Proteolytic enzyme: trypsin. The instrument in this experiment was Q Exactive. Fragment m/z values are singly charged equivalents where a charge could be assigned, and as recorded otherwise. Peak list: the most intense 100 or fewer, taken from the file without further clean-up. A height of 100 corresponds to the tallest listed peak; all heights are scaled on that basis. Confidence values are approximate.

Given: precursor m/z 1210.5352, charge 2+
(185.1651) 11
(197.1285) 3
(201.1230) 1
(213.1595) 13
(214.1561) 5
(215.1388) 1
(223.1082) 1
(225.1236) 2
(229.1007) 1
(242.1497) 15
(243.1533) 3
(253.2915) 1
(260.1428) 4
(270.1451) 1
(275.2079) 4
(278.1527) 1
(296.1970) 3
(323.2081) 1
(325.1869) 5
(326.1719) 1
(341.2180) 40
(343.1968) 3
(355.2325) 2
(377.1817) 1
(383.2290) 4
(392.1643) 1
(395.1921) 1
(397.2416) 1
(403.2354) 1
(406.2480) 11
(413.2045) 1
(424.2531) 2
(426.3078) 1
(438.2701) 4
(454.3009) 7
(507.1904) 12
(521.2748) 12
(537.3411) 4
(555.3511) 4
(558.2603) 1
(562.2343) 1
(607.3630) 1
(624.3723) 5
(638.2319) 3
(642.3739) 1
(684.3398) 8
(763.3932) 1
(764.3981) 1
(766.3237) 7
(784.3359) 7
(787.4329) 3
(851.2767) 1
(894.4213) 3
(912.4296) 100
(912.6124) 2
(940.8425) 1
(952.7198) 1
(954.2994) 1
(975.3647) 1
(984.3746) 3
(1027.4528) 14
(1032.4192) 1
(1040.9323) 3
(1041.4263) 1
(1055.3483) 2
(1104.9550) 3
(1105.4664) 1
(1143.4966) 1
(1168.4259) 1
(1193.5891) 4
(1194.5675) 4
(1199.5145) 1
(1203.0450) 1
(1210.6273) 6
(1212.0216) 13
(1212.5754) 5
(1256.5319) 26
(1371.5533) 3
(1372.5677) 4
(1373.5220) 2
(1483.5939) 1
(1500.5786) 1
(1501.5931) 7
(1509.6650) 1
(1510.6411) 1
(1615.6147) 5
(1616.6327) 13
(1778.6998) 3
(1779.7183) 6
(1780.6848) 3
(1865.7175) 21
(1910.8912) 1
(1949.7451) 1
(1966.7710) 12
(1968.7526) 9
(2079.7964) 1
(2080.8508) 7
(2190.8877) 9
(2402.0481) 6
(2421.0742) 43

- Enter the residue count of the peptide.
  Residues: 21.

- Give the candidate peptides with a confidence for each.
  VLQLTSYDEDGGDDPMYDMKK
Probability correct: 99%

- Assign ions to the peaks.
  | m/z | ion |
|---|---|
| 185.1651 | a2+ |
| 197.1285 | internal LT-H2O |
| 213.1595 | b2+ |
| 214.1561 | internal LQ-CO |
| 215.1388 | internal LT |
| 229.1007 | internal PM |
| 242.1497 | internal LQ |
| 243.1533 | internal LQ isotope |
| 260.1428 | internal MK |
| 275.2079 | y2+ |
| 323.2081 | b3-H2O+ |
| 325.1869 | internal QLT-H2O |
| 341.2180 | b3+ |
| 343.1968 | internal QLT |
| 355.2325 | internal LQL |
| 392.1643 | internal PMY |
| 406.2480 | y3+ |
| 426.3078 | a4+ |
| 454.3009 | b4+ |
| 507.1904 | internal DPMY |
| 521.2748 | y4+ |
| 537.3411 | b5-H2O+ |
| 555.3511 | b5+ |
| 624.3723 | b6-H2O+ |
| 638.2319 | internal PMYDM |
| 642.3739 | b6+ |
| 684.3398 | y5+ |
| 766.3237 | internal PMYDMK |
| 787.4329 | b7-H2O+ |
| 894.4213 | y7-H2O+ |
| 912.4296 | y7+ |
| 975.3647 | y17-NH3++ |
| 1027.4528 | y8+ |
| 1199.5145 | y10+ |
| 1256.5319 | y11+ |
| 1371.5533 | y12+ |
| 1372.5677 | y12+ isotope |
| 1500.5786 | y13+ |
| 1615.6147 | y14+ |
| 1778.6998 | y15+ |
| 1779.7183 | y15+ isotope |
| 1865.7175 | y16+ |
| 1949.7451 | y17-NH3+ |
| 1966.7710 | y17+ |
| 2190.8877 | y19-NH3+ |

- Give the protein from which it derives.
  Vinculin (NEMVEDRAFT_v1g245872, A7SKI3), residues 244 to 264.

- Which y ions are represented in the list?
  y2, y3, y4, y5, y7, y8, y10, y11, y12, y13, y14, y15, y16 and y17.

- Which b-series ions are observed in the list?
  b2, b3, b4, b5 and b6.